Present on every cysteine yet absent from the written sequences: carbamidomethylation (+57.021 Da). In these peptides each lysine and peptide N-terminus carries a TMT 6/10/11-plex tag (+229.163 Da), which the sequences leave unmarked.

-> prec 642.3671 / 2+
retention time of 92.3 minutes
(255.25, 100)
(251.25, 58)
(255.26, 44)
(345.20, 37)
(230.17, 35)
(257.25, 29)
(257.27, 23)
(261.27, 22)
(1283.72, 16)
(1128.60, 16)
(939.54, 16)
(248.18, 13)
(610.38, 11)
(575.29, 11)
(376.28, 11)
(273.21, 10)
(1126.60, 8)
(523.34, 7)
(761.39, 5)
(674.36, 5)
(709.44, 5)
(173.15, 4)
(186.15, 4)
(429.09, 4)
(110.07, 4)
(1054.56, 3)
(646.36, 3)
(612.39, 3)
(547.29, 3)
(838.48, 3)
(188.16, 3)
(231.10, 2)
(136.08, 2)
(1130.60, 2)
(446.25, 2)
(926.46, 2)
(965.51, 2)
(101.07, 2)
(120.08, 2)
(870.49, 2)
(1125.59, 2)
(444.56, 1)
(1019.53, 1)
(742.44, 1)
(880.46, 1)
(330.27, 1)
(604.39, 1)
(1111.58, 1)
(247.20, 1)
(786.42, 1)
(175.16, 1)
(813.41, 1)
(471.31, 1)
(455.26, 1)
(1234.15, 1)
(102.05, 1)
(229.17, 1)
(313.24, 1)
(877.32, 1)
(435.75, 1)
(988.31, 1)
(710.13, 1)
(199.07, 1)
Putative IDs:
#1 N(+0.98)TEVSFK (confidence 99%)
Modified residues: deamidation on N1 | Formula: C52[13C]8H96N10[15N]2O18 | Explained intensity: 31% | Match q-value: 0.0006 | Source protein: Cellular retinoic acid-binding protein 1 (A0A3Q2CK43) | Residues the ladder does not order: none
Peak labels:
(255.25, 100) = ?
(251.25, 58) = ?
(255.26, 44) = ?
(345.20, 37) = b_1
(230.17, 35) = cleaved tag
(257.25, 29) = ?
(257.27, 23) = ?
(261.27, 22) = ?
(1283.72, 16) = prec
(1128.60, 16) = ?
(939.54, 16) = y_6
(248.18, 13) = ?
(610.38, 11) = y_3
(575.29, 11) = b_3
(376.28, 11) = y_1
(273.21, 10) = ?
(1126.60, 8) = ?
(523.34, 7) = y_2
(761.39, 5) = b_5
(674.36, 5) = b_4
(709.44, 5) = y_4
(173.15, 4) = ?
(186.15, 4) = ?
(429.09, 4) = ?
(110.07, 4) = ?
(1054.56, 3) = ?
(646.36, 3) = a_4
(612.39, 3) = ?
(547.29, 3) = a_3
(838.48, 3) = y_5
(188.16, 3) = ?
(231.10, 2) = ?
(136.08, 2) = ?
(1130.60, 2) = ?
(446.25, 2) = b_2
(926.46, 2) = ?
(965.51, 2) = ?
(101.07, 2) = ?
(120.08, 2) = immonium F
(870.49, 2) = ?
(1125.59, 2) = ?
(444.56, 1) = ?
(1019.53, 1) = ?
(742.44, 1) = ?
(880.46, 1) = ?
(330.27, 1) = ?
(604.39, 1) = ?
(1111.58, 1) = ?
(247.20, 1) = ?
(786.42, 1) = ?
(175.16, 1) = ?
(813.41, 1) = ?
(471.31, 1) = ?
(455.26, 1) = ?
(1234.15, 1) = ?
(102.05, 1) = immonium E
(229.17, 1) = ?
(313.24, 1) = ?
(877.32, 1) = ?
(435.75, 1) = ?
(988.31, 1) = ?
(710.13, 1) = ?
(199.07, 1) = ?

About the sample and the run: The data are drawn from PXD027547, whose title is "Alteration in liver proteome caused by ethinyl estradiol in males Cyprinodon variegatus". Source species: Cyprinodon variegatus. Protein cleavage by trypsin. The data come from LTQ Orbitrap Elite.